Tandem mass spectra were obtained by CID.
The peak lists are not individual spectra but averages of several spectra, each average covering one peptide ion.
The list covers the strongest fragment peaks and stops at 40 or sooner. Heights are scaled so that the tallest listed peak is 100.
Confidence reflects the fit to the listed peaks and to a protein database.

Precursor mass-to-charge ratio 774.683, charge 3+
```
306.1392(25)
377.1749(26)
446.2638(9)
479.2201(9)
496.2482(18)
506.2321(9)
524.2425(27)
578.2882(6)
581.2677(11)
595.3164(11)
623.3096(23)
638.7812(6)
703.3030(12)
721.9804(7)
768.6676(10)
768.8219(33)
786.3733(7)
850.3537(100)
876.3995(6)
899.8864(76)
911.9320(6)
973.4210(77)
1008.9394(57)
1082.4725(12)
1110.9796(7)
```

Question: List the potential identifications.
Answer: TGFAFVYMEDERDAEDAISR
P(correct): 99%

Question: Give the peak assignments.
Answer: y4 446.2638 | y8 876.3995 | y10^2+ 581.2677 | y11^2+ 638.7812 | y12^2+ 703.3030 | y13^2+ 768.8219 | y14^2+ 850.3537 | y15^2+ 899.8864 | y16^2+ 973.4210 | y17^2+ 1008.9394 | y18^2+ 1082.4725 | y18^3+ 721.9804 | y19^2+ 1110.9796 | b3 306.1392 | b4 377.1749 | b5 524.2425 | b6 623.3096 | b7 786.3733 | b5-H2O 506.2321 | a5 496.2482 | a6 595.3164 | p-H2O^3+ 768.6676